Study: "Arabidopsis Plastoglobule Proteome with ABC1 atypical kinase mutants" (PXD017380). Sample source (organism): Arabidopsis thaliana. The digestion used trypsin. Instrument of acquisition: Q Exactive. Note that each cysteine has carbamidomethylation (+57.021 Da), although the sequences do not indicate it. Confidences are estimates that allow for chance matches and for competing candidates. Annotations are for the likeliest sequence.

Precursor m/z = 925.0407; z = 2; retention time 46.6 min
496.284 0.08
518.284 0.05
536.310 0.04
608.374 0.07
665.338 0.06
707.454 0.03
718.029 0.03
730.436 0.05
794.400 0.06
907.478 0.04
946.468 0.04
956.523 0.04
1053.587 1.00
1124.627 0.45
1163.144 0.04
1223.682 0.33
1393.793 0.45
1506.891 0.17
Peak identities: [(496.284, "b5-NH3"), (518.284, "y4"), (536.310, "internal PPELV"), (608.374, "b6-H2O"), (707.454, "b7-H2O"), (730.436, "y6"), (956.523, "y8"), (1053.587, "y9"), (1124.627, "y10"), (1223.682, "y11"), (1393.793, "y13"), (1506.891, "y14")]
Suggested sequence: QTLLGLVAPPELVEELK - confident
Formula: C85H145N19O26
Precursor mass error: +3.3 ppm
Intensity explained: 91%
Bonds covered: 8 of 16
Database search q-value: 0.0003
Neutral mass: 1848.067 Da